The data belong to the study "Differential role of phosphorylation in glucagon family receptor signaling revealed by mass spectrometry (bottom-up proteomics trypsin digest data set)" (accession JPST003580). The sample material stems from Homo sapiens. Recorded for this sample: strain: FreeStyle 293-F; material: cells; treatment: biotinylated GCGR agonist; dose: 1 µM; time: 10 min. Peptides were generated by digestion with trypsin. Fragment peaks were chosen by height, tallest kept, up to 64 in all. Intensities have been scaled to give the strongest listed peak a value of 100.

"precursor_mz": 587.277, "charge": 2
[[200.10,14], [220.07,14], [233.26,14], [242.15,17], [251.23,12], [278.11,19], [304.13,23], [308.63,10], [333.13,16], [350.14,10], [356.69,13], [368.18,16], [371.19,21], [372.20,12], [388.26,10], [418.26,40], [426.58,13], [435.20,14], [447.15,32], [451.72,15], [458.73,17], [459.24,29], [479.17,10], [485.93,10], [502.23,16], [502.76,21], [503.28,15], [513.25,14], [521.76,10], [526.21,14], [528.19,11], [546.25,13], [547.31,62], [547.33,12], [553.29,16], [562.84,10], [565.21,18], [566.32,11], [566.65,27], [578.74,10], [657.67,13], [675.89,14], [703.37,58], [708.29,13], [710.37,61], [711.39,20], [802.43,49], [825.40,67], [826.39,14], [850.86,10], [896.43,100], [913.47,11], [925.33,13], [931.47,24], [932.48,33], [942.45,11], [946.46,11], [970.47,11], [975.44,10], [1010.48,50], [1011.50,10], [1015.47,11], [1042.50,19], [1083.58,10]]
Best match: YNADYELSAK 0.99
Calculated mass: 1172.5350 Da
Matched intensity: 33%
Bonds covered: 6 of 9
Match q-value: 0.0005
Protein: Metaxin-3 (MTX3, Q5HYI7)
Protein's organism: Homo sapiens
Ion assignments: 418.26 -> y4; 547.31 -> y5; 710.37 -> y6; 825.40 -> y7; 896.43 -> y8; 1010.48 -> y9; 278.11 -> b2; 447.15 -> b4-NH3